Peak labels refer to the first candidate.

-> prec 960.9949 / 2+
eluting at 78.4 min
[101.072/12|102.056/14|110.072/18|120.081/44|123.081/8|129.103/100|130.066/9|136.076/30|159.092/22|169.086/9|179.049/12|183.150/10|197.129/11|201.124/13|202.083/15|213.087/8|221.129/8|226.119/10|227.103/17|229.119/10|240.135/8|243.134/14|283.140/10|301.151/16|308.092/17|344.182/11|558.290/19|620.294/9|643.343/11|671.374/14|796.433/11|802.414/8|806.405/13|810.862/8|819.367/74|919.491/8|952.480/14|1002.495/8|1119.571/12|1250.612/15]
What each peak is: 344.182 [y3 +PVE]; 643.343 [y6 +KNG]; 806.405 [y7 +Y]; 919.491 [y8 +I]; 1119.571 [y10 +AE]; 1250.612 [y11 +M]; 202.083 [b2 +NS]; 301.151 [b3 +V]; 558.290 [b5 +KE]; 671.374 [b6 +I]; 802.414 [b7 +M]; 1002.495 [b9 +AE]; 229.119 [y2-H2O]; 283.140 [b3-H2O]; 952.480 [precursor-NH3 2+]; 102.056 [E immonium]; 136.076 [Y immonium]
Assignment: NSVKEIMAEIYKNGPVE
How sure: 99%
Runners-up: none
Mods: none | Molecular formula: C84H137N21O28S | Backbone bonds with an ion: 9 of 16 | Protein: Cathepsin B (Ctsb, P10605) | Position in protein: 234-250 | Protein's organism: Mus musculus | Order not fixed by the main ion series: N1-S2, K4-E5, A8-E9, K12-G14, P15-E17

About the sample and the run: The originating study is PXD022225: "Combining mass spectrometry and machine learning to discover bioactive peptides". The sample derives from Mus musculus. Recorded for this sample: material: brain; strain: C57BL/KS; genotype: Lepr db/+; health: lean control; time: age 15 weeks. The peptides were analyzed without enzymatic digestion. The spectra were recorded with HCD fragmentation.